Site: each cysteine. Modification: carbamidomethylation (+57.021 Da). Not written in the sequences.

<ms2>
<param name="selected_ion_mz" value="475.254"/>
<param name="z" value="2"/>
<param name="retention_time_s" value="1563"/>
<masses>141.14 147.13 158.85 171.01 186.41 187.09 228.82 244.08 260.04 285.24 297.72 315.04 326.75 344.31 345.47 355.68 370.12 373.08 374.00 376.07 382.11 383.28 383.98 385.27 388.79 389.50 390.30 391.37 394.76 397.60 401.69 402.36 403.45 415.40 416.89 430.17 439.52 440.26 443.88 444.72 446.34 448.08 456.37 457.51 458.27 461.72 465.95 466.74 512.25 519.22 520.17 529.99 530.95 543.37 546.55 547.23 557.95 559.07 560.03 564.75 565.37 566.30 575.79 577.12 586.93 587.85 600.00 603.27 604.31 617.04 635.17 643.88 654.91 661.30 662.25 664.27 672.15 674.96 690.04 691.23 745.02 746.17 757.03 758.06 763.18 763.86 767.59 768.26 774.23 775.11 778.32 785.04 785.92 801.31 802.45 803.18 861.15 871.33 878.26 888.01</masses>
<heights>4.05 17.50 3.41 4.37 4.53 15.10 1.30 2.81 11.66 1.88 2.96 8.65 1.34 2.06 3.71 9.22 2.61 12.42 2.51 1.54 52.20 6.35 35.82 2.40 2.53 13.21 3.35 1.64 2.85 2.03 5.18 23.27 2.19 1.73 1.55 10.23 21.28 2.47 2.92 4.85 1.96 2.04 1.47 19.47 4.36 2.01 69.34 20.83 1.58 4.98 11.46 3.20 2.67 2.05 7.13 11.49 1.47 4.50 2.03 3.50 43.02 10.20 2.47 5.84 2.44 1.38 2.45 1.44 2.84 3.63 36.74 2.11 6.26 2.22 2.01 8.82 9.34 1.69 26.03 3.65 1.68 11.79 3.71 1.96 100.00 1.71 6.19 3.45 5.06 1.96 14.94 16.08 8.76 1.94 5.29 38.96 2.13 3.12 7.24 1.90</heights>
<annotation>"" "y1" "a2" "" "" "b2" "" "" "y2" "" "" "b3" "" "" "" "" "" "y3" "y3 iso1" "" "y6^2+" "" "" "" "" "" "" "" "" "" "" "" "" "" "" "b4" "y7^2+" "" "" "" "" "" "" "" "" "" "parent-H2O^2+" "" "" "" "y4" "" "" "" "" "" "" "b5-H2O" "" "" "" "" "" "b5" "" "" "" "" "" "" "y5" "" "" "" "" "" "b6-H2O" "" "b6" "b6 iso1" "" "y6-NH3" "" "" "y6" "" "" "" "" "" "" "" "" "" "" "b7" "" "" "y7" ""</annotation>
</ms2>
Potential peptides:
1) ADQDFIIK, 99%
Modified residues: none
Calculated mass: 948.4916 Da
Matched intensity: 53%
Protein match: Alanine--tRNA ligase (alaS, A0A2T5IR94)
Location: 347-354
Precursor neutral mass: 948.493 Da
Order not shown by the fragments: none

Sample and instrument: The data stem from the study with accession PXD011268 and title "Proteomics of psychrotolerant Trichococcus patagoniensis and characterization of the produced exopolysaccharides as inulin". Sample from Trichococcus patagoniensis. The sample: strain: DSM 18806T; material: cells; treatment: growth at 0 °C; extract: French press lysate, in-gel tryptic digest; fraction: gel slice a. The proteins were cleaved with trypsin. The instrument was LTQ Orbitrap, and the fragmentation method was CID. Fragment masses are of low resolution, good to about 0.5 m/z.